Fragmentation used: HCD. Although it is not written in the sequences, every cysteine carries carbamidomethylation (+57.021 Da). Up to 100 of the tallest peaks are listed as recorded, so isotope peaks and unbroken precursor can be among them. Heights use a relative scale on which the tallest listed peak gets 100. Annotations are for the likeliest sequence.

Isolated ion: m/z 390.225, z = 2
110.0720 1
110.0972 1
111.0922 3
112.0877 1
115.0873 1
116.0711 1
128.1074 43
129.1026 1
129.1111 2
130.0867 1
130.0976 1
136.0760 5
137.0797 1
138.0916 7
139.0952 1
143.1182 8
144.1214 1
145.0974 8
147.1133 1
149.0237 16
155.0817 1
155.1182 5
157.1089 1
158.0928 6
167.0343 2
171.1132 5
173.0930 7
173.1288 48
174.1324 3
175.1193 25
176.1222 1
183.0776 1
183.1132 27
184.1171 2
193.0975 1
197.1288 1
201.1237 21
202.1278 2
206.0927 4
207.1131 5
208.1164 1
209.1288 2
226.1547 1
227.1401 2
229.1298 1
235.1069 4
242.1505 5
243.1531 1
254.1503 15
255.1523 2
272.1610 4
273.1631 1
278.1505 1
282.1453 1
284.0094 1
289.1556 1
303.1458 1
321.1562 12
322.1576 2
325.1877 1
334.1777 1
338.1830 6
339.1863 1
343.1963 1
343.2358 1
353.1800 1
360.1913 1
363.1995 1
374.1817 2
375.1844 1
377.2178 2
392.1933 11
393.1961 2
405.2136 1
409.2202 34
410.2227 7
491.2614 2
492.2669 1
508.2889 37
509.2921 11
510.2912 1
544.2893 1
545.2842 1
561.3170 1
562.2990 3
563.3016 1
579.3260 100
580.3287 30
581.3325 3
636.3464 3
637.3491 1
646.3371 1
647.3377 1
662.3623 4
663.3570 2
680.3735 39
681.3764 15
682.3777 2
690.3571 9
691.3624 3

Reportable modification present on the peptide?
No modifications to list.

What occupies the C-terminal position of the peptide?
Arginine, i.e. R.

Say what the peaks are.
175.12	y1
338.18	y2
409.22	y3
508.29	y4
579.33	y5
680.37	y6
201.12	b2
272.16	b3
157.11	y1-H2O
158.09	y1-NH3
321.16	y2-NH3
392.19	y3-NH3
491.26	y4-NH3
562.30	y5-NH3
662.36	y6-H2O
183.11	b2-H2O
254.15	b3-H2O
173.13	a2
143.12	int. AV-CO
145.10	int. TA-CO
155.08	int. TA-H2O
171.11	int. AV
173.09	int. TA
207.11	int. AY-CO
235.11	int. AY
242.15	int. AVA
334.18	int. VAY
343.20	int. TAVA
405.21	int. AVAY
112.09	immonium R-NH3
136.08	immonium Y
137.08	immonium Y isotope
144.12	int. AV-CO isotope
174.13	a2 isotope
176.12	y1 isotope
184.12	b2-H2O isotope
202.13	b2 isotope
208.12	int. AY-CO isotope
243.15	int. AVA isotope
255.15	b3-H2O isotope
273.16	b3 isotope
322.16	y2-NH3 isotope
339.19	y2 isotope
393.20	y3-NH3 isotope
410.22	y3 isotope
492.27	y4-NH3 isotope
509.29	y4 isotope
510.29	y4 2nd isotope
563.30	y5-NH3 isotope
580.33	y5 isotope
581.33	y5 2nd isotope
681.38	y6 isotope
682.38	y6 2nd isotope

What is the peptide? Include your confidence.
VTAVAYR [99%]

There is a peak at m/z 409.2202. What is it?
The signal at m/z 409.2202 is annotated y3: the last 3 residues (AYR), charge 1+.

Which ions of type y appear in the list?
y1, y2, y3, y4, y5 and y6.